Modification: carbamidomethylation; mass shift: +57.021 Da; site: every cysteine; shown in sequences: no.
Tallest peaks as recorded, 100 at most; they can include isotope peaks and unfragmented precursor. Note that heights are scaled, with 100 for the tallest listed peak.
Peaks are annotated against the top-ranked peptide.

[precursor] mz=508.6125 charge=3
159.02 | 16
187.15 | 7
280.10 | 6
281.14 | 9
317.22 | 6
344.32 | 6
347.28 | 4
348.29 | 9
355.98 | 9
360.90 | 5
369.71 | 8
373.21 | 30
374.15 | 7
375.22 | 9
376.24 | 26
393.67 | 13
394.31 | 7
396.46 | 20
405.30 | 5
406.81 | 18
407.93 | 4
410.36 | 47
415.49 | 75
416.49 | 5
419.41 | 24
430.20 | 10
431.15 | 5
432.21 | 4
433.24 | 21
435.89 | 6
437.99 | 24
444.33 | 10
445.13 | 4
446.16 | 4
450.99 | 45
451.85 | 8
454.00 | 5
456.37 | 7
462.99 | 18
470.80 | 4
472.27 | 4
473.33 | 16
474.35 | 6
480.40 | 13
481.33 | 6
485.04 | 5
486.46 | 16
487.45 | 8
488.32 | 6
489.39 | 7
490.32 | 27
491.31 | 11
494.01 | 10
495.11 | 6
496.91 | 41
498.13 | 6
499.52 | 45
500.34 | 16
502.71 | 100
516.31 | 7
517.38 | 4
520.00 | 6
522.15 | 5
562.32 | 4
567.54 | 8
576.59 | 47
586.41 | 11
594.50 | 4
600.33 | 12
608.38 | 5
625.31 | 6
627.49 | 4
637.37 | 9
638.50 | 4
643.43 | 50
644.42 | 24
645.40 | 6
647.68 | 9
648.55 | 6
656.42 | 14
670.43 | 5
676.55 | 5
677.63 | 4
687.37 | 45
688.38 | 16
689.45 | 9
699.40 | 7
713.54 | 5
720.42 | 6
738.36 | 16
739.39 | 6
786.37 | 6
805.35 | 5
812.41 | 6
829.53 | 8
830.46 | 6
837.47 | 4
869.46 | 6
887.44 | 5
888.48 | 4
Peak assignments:
373.21	y3
600.33	y5
687.37	y6
786.37	y7
393.67	y7^2
887.44	y8
444.33	y8^2
433.24	b3
490.32	b4
637.37	b5
738.36	b6
369.71	b6^2
837.47	b7
419.41	b7^2
462.99	b8^2
576.59	b10^2
472.27	b4-H2O
720.42	b6-H2O
410.36	b7-H2O^2
405.30	a3
502.71	p-H2O^3
374.15	y3+i
491.31	b4+i
638.50	b5+i
688.38	y6+i
739.39	b6+i
Candidate sequences:
* RLYGFTVSNIPEK	99%
Modified residues: none
Calculated mass: 1522.8144 Da
Precursor error: +0.8 ppm
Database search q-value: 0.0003

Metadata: The sample: run type: standard; material: synthetic tryptic peptide pool. Acquisition details: instrument Orbitrap Fusion ETD, fragmentation CID. Fragment tolerance: 0.5 m/z. These are synthetic peptides, not a digest.